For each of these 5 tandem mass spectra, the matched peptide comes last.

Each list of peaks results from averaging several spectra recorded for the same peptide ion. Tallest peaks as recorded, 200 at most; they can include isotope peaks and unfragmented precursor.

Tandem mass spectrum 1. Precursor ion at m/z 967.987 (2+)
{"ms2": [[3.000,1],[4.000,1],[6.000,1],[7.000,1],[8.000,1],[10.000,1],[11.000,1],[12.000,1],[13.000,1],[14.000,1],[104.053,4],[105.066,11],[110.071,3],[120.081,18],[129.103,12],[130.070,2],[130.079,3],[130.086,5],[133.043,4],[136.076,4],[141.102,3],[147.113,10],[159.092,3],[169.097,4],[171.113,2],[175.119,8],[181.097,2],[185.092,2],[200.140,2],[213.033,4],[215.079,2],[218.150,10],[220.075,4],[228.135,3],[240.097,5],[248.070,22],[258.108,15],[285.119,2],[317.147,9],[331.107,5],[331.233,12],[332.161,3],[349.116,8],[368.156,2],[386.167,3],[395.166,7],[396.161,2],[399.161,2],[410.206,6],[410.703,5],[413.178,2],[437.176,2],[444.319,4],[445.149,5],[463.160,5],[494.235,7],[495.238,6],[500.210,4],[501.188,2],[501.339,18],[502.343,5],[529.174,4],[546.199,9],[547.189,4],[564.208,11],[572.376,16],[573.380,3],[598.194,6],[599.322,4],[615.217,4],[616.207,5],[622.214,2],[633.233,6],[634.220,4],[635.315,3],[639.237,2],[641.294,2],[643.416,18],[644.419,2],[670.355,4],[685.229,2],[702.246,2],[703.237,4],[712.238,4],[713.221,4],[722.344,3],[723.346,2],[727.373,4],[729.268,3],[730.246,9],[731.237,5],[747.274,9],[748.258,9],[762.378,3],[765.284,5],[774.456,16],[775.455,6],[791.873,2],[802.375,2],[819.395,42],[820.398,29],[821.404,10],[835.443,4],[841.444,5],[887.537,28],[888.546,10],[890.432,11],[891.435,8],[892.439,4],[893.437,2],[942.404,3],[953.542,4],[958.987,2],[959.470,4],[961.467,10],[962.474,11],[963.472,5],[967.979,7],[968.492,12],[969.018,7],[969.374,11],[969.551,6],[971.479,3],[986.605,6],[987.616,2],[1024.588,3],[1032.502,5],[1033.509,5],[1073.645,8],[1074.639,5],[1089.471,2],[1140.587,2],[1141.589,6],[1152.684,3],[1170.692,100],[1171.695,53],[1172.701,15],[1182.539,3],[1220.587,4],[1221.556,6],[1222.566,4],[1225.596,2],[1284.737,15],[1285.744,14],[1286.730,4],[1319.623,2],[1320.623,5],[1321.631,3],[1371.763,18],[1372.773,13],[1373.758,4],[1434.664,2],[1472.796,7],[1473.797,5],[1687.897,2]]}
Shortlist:
1. SC[+57.0215]TNTSNPSVLMAAGLLAK - confident, 99%
Chemical formula: C80H139N23O28S2
Cleavages seen: 17 of 18
Peaks accounted for:
- 1170.692: y(12)
- 1171.695: y(12) isotope
- 887.537: y(9)
- 248.070: b(2)
- 1371.763: y(14)
- 501.339: y(5)
- 643.416: y(7)
- 774.456: y(8)
- 572.376: y(6)
- 1284.737: y(13)
- 1172.701: y(12) 2nd isotope
- 1285.744: y(13) isotope
- 1372.773: y(14) isotope
- 968.492: prec^2 isotope
- 331.233: y(3)
- 129.103: y(1)-H2O
- 564.208: b(5)
- 218.150: y(2)
- 888.546: y(9) isotope
- 147.113: y(1)
- 317.147: TNT internal
- 748.258: b(7)-NH3
- 747.274: b(7)-H2O
- 546.199: b(5)-H2O
- 349.116: b(3)
- 1073.645: y(11)
- 967.979: prec^2
- 633.233: b(6)-H2O
- 775.455: y(8) isotope
- 986.605: y(10)
- 502.343: y(5) isotope
- 445.149: b(4)-H2O
- 1074.639: y(11) isotope
- 463.160: b(4)
- 765.284: b(7)
- 331.107: b(3)-H2O
- 130.086: y(1)-NH3
- 220.075: a(2)
- 835.443: y(17)-H2O^2
- 1286.730: y(13) 2nd isotope
- 634.220: b(6)-NH3
- 133.043: C(cam) immonium
- 599.322: PSVLMA internal
- 959.470: prec-NH3^2
- 444.319: y(4)
- 1373.758: y(14) 2nd isotope
- 104.053: M immonium
- 573.380: y(6) isotope
- 386.167: SNPS internal
- 1152.684: y(12)-H2O
- 200.140: y(2)-H2O
- 1687.897: y(17)
- 185.092: PS internal
- 644.419: y(7) isotope
- 958.987: prec-H2O^2
- 171.113: GL internal
- 987.616: y(10) isotope

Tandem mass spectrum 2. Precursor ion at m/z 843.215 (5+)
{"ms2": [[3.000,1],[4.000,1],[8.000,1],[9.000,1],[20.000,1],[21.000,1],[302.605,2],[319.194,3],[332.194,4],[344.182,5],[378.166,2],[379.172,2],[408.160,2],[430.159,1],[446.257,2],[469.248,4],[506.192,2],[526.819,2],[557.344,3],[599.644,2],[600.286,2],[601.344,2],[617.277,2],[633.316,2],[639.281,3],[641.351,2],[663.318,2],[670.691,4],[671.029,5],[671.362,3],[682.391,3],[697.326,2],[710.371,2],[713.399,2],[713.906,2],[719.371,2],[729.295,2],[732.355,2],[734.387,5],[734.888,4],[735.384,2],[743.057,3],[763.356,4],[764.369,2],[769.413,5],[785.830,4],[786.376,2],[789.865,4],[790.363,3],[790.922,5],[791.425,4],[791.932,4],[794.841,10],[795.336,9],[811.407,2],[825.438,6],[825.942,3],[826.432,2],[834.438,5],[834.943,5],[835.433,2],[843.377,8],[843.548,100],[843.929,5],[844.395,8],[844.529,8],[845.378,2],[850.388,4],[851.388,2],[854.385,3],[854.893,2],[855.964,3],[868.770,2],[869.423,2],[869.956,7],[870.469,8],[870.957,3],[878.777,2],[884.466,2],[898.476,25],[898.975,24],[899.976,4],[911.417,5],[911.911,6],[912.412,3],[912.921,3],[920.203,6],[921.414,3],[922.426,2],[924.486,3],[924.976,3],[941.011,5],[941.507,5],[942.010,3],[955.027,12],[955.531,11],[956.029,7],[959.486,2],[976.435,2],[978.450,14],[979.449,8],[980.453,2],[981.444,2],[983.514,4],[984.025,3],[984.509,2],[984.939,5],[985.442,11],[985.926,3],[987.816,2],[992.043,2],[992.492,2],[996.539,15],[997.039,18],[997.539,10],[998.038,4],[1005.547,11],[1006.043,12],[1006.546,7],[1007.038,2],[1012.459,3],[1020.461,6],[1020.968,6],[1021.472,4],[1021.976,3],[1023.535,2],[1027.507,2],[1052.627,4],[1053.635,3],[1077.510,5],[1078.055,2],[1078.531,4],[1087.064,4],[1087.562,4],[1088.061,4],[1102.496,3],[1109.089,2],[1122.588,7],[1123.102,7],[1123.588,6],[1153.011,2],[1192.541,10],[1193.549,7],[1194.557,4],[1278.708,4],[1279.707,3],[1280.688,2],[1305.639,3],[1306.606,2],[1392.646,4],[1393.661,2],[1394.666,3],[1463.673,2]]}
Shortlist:
1. RSISIPDQDRLWLSAGLTYAFNEDASIDVGASYMHGQK - confident, 99%
Chemical formula: C185H283N51O60S
Cleavages seen: 27 of 37
Peaks accounted for:
- 898.476: b(16)^2
- 898.975: b(16)^2 isotope
- 997.039: b(18)-H2O^2 isotope
- 996.539: b(18)-H2O^2
- 978.450: y(9)
- 955.027: b(17)^2
- 1006.043: b(18)^2 isotope
- 985.442: y(18)^2 isotope
- 1005.547: b(18)^2
- 955.531: b(17)^2 isotope
- 997.539: b(18)-H2O^2 2nd isotope
- 1192.541: y(11)
- 870.469: b(15)^2 isotope
- 979.449: y(9) isotope
- 1123.102: b(20)^2 isotope
- 1122.588: b(20)^2
- 869.956: b(15)^2
- 1006.546: b(18)^2 2nd isotope
- 1193.549: y(11) isotope
- 956.029: b(17)^2 2nd isotope
- 1123.588: b(20)^2 2nd isotope
- 1020.968: y(19)^2 isotope
- 825.438: b(14)-H2O^2
- 1020.461: y(19)^2
- 911.911: y(17)^2 isotope
- 834.438: b(14)^2
- 911.417: y(17)^2
- 790.922: b(13)^2
- 984.939: y(18)^2
- 1077.510: y(10)
- 734.387: b(12)^2
- 769.413: b(7)
- 834.943: b(14)^2 isotope
- 671.029: b(18)^3 isotope
- 1021.472: y(19)^2 2nd isotope
- 789.865: y(15)^2
- 791.425: b(13)^2 isotope
- 1392.646: y(13)
- 670.691: b(18)^3
- 332.194: y(3)
- 791.932: b(13)^2 2nd isotope
- 1087.064: b(19)^2
- 1088.061: b(19)^2 2nd isotope
- 763.356: y(6)
- 469.248: y(4)
- 850.388: y(7)
- 1087.562: b(19)^2 isotope
- 1078.531: b(19)-NH3^2
- 998.038: b(18)-H2O^2 3rd isotope
- 734.888: b(12)^2 isotope
- 1194.557: y(11) 2nd isotope
- 671.362: b(18)^3 2nd isotope
- 912.412: y(17)^2 2nd isotope
- 825.942: b(14)-H2O^2 isotope
- 854.385: y(16)^2
- 557.344: b(5)
- 319.194: b(6)-NH3^2
- 870.957: b(15)^2 2nd isotope
- 921.414: y(8)
- 1305.639: y(12)
- 1021.976: y(19)^2 3rd isotope
- 790.363: y(15)^2 isotope
- 1394.666: y(13) 2nd isotope
- 912.921: y(17)^2 3rd isotope
- 980.453: y(9) 2nd isotope
- 1463.673: y(14)
- 976.435: y(18)-NH3^2
- 845.378: y(16)-H2O^2
- 981.444: y(9) 3rd isotope
- 851.388: y(7) isotope
- 922.426: y(8) isotope
- 1007.038: b(18)^2 3rd isotope
- 878.777: b(23)^3
- 732.355: y(14)^2
- 1078.055: b(19)-H2O^2
- 735.384: b(12)^2 2nd isotope
- 826.432: b(14)-H2O^2 2nd isotope
- 1393.661: y(13) isotope
- 764.369: y(6) isotope
- 600.286: y(5)
- 641.351: b(11)^2
- 854.893: y(16)^2 isotope
- 835.433: b(14)^2 2nd isotope
- 506.192: FNED internal
- 430.159: NEDA internal

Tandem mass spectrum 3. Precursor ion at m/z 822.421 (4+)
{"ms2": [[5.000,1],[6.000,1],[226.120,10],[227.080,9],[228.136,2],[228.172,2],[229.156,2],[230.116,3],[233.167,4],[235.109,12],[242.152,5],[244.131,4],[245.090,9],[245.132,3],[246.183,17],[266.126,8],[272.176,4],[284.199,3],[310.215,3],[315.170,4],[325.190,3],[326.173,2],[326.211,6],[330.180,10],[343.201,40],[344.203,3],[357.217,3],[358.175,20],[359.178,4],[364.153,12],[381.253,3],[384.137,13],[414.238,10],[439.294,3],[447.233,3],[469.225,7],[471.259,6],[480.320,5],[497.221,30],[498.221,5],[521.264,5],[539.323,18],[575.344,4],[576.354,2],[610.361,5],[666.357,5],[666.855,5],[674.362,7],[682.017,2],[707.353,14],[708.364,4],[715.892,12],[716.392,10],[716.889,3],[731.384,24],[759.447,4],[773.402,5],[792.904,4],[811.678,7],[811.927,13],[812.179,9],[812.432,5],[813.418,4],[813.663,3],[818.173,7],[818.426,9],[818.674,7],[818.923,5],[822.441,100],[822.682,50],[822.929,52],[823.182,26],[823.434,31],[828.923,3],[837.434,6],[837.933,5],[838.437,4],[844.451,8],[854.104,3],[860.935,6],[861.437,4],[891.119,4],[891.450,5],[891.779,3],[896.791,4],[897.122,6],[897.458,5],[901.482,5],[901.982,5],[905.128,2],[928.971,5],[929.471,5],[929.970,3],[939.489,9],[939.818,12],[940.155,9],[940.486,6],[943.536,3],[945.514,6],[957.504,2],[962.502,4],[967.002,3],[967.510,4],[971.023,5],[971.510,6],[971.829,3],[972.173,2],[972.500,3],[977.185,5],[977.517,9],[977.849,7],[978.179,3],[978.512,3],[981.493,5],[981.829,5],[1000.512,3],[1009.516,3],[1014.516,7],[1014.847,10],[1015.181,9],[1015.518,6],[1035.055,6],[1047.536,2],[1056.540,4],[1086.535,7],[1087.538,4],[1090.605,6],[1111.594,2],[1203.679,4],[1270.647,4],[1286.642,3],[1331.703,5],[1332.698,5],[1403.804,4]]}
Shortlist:
1. [+42.0106]-SN[+0.9840]IIKQLEQEQMKQDVPSFRPGDTVEVK - confident, 99%
Chemical formula: C142H232N38O49S
Cleavages seen: 16 of 27
Peaks accounted for:
- 246.183: y(2)
- 715.892: y(13)^2
- 939.818: y(24)^3 isotope
- 1014.847: b(26)^3 isotope
- 716.392: y(13)^2 isotope
- 818.426: prec-NH3^4 isotope
- 1015.181: b(26)^3 2nd isotope
- 940.155: y(24)^3 2nd isotope
- 939.489: y(24)^3
- 977.517: y(25)^3 isotope
- 844.451: y(8)
- 818.674: prec-NH3^4 2nd isotope
- 1086.535: y(19)-H2O^2
- 1014.516: b(26)^3
- 818.173: prec-NH3^4
- 977.849: y(25)^3 2nd isotope
- 1015.518: b(26)^3 3rd isotope
- 837.434: y(15)^2
- 897.122: y(23)^3 isotope
- 971.510: b(25)^3
- 471.259: KQDV internal
- 940.486: y(24)^3 3rd isotope
- 666.357: y(12)^2
- 1332.698: y(12) isotope
- 1331.703: y(12)
- 773.402: y(14)^2
- 929.471: b(15)^2 isotope
- 897.458: y(23)^3 2nd isotope
- 977.185: y(25)^3
- 818.923: prec-NH3^4 3rd isotope
- 837.933: y(15)^2 isotope
- 928.971: b(15)^2
- 666.855: y(12)^2 isotope
- 901.482: y(16)^2
- 901.982: y(16)^2 isotope
- 967.510: y(17)^2 isotope
- 896.791: y(23)^3
- 575.344: y(5)
- 838.437: y(15)^2 2nd isotope
- 1270.647: b(21)^2
- 854.104: y(22)^3
- 972.500: b(25)^3 3rd isotope
- 828.923: y(15)-NH3^2
- 978.179: y(25)^3 3rd isotope
- 967.002: y(17)^2
- 716.889: y(13)^2 2nd isotope
- 971.829: b(25)^3 isotope
- 357.217: y(3)-H2O
- 929.970: b(15)^2 2nd isotope
- 228.172: y(2)-H2O
- 229.156: y(2)-NH3
- 1047.536: b(27)^3
- 972.173: b(25)^3 2nd isotope
- 576.354: y(5) isotope

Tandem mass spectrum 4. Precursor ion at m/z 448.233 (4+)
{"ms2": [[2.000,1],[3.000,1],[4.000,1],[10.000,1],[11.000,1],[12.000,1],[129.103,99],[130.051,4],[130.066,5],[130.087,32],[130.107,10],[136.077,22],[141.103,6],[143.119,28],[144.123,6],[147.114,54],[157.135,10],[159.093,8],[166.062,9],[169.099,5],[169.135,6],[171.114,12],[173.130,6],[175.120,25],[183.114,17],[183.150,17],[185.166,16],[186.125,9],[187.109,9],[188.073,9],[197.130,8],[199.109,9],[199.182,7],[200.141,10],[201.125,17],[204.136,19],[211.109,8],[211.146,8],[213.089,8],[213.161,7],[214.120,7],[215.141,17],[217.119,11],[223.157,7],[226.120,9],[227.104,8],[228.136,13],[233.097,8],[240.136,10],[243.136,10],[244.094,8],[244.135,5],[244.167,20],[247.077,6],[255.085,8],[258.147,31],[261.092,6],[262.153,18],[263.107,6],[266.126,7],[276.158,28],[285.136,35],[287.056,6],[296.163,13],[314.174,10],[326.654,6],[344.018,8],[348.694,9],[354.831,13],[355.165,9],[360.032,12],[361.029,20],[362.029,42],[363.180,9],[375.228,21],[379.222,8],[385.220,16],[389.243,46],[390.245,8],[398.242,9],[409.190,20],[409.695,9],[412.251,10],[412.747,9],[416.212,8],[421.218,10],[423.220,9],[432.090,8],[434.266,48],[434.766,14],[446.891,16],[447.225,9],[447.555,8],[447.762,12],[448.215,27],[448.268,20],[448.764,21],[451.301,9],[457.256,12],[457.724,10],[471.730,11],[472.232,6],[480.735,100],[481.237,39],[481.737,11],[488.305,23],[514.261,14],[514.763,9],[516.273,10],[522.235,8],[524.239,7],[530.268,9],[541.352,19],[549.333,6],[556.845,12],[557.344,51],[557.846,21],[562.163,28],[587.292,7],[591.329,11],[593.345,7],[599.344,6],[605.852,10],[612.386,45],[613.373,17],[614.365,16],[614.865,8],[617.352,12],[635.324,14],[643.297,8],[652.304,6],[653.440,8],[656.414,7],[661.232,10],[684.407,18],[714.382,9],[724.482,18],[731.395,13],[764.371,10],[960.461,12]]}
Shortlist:
1. RGKDLGSMDVNEVIEK - confident, 99%
Chemical formula: C74H128N22O27S
Cleavages seen: 10 of 15
Peaks accounted for:
- 480.735: b(9)^2
- 129.103: y(1)-H2O
- 147.114: y(1)
- 389.243: y(3)
- 481.237: b(9)^2 isotope
- 130.087: y(1)-NH3
- 258.147: y(2)-H2O
- 276.158: y(2)
- 488.305: y(4)
- 731.395: y(6)
- 960.461: b(9)
- 617.352: y(5)
- 457.256: b(4)
- 471.730: b(9)-H2O^2
- 481.737: b(9)^2 2nd isotope
- 530.268: b(10)^2
- 714.382: b(7)
- 348.694: b(7)-H2O^2
- 423.220: b(8)^2
- 643.297: b(12)-NH3^2
- 390.245: y(3) isotope
- 587.292: b(11)^2
- 599.344: y(5)-H2O
- 472.232: b(9)-H2O^2 isotope
- 130.066: y(2)-NH3^2

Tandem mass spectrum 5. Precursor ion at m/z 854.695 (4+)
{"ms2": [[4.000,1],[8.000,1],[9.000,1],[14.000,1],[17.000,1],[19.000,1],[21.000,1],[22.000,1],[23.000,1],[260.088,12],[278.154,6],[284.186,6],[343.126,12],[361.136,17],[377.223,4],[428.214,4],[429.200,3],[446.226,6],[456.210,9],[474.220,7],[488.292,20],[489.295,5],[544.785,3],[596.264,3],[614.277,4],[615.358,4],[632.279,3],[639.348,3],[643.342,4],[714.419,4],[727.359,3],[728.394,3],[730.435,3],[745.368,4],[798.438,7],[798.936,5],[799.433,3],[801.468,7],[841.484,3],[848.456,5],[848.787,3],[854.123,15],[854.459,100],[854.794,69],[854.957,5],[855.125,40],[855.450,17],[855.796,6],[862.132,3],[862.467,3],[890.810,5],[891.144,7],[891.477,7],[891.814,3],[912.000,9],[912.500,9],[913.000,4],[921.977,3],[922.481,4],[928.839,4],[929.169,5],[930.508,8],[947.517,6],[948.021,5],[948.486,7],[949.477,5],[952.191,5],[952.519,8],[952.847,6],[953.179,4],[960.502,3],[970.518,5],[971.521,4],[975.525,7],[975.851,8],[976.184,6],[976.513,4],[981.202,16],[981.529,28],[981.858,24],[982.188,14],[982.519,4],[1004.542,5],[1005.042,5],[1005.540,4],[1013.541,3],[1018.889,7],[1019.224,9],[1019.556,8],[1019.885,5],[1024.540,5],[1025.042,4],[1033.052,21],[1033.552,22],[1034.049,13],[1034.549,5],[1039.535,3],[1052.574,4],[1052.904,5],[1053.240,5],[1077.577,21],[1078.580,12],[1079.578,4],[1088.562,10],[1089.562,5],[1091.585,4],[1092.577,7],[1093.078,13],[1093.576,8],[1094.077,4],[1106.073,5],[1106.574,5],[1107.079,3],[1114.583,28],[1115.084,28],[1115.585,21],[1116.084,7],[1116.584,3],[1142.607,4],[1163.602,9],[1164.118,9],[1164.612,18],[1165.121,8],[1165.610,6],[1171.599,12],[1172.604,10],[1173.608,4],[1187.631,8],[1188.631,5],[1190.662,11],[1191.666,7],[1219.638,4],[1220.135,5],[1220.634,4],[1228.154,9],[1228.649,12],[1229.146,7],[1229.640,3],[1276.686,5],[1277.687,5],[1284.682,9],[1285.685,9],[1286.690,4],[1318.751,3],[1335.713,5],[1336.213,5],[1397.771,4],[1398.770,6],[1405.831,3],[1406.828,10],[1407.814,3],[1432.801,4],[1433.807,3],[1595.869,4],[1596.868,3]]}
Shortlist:
1. SGDTLSAISKQVYGN[+0.9840]ANLYNKIFEANKPMLK - fairly confident, 95%
Chemical formula: C152H243N39O48S
Cleavages seen: 20 of 30
Peaks accounted for:
- 1077.577: y(9)
- 488.292: y(4)
- 1164.612: y(20)^2
- 361.136: b(4)
- 260.088: b(3)
- 343.126: b(4)-H2O
- 1078.580: y(9) isotope
- 1190.662: y(10)
- 1088.562: b(11)
- 912.500: y(15)^2 isotope
- 912.000: y(15)^2
- 456.210: b(5)-H2O
- 1187.631: b(12)
- 930.508: y(8)
- 1165.121: y(20)^2 isotope
- 801.468: y(7)
- 474.220: b(5)
- 798.438: y(13)^2
- 1191.666: y(10) isotope
- 947.517: y(16)^2
- 1165.610: y(20)^2 2nd isotope
- 446.226: a(5)
- 798.936: y(13)^2 isotope
- 1106.073: y(19)-H2O^2
- 1089.562: b(11) isotope
- 948.021: y(16)^2 isotope
- 1024.540: y(18)-H2O^2
- 1220.135: y(21)-H2O^2 isotope
- 1106.574: y(19)-H2O^2 isotope
- 929.169: y(24)^3 isotope
- 1188.631: b(12) isotope
- 489.295: y(4) isotope
- 1219.638: y(21)-H2O^2
- 928.839: y(24)^3
- 1432.801: y(12)
- 1079.578: y(9) 2nd isotope
- 1025.042: y(18)-H2O^2 isotope
- 614.277: b(7)-H2O
- 745.368: b(8)
- 1220.634: y(21)-H2O^2 2nd isotope
- 1595.869: y(13)
- 913.000: y(15)^2 2nd isotope
- 960.502: b(10)
- 730.435: y(6)
- 1433.807: y(12) isotope
- 862.132: y(22)^3
- 1107.079: y(19)-H2O^2 2nd isotope
- 799.433: y(13)^2 2nd isotope
- 862.467: y(22)^3 isotope
- 727.359: b(8)-H2O
- 1318.751: y(11)
- 1596.868: y(13) isotope
- 544.785: b(11)^2

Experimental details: Organism: Escherichia coli. MS/MS fragmentation: HCD.